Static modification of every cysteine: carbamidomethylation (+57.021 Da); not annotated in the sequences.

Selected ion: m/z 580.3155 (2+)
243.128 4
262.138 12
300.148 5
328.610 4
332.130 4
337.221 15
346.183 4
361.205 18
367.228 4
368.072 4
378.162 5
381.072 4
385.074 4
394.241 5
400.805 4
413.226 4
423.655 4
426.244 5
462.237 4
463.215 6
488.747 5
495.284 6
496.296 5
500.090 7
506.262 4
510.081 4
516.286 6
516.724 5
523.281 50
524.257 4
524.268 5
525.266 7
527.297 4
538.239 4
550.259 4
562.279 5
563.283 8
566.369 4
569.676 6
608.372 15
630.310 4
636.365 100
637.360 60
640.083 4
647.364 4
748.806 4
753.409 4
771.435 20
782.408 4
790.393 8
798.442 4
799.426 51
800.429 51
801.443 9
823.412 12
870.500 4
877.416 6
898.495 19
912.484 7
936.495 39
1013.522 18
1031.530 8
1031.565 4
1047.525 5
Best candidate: unknown

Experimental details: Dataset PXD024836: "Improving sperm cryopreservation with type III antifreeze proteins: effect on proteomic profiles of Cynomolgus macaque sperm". Sample details: organism: Macaca fascicularis; material: sperm. Proteolysis was carried out with trypsin. The instrument used was timsTOF Pro.